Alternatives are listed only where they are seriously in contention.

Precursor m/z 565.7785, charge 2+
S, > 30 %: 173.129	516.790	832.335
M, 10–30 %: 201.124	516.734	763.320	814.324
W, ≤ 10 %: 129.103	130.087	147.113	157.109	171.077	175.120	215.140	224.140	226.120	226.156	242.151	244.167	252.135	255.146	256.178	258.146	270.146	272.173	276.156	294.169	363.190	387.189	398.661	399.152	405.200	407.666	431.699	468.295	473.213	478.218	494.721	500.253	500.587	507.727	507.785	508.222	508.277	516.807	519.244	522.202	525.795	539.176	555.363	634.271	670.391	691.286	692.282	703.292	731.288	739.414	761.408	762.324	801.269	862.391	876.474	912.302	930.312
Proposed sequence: RHS[Phospho]DVALPR (prob. 0.99)
Molecular formula: C44H76N17O16P
Monoisotopic mass: 1129.5394 Da
Error: +2.7 ppm
Source protein: Regulating synaptic membrane exocytosis protein 1 (RIMS1, Q86UR5)
Position in protein: 389-397
Species: Homo sapiens
Neutral mass: 1129.542 Da
Order not shown by the fragments: R1-H2, V5-L7
Ions assigned: 175.120 -> y1 +R, 272.173 -> y2 +P, 555.363 -> y5 +VAL, 670.391 -> y6 +D, 294.169 -> b2 +RH, 157.109 -> y1-H2O, 255.146 -> y2-NH3, 739.414 -> y7-H3PO4, 876.474 -> y8-H3PO4, 276.156 -> b2-H2O, 363.190 -> b3-H3PO4, 478.218 -> b4-H3PO4, 761.408 -> b7-H3PO4, 516.790 -> precursor-H3PO4 2+

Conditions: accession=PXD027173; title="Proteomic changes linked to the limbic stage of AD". Sample from Homo sapiens. Conditions of this sample: material: brain tissue, perirhinal cortex; clinical group: Alzheimer's disease (Braak stage III-IV); extract: Fe(III)-IMAC phosphopeptide enrichment. The peptides come from proteins digested with trypsin. The spectra come from Q Exactive HF, and fragmentation was by HCD.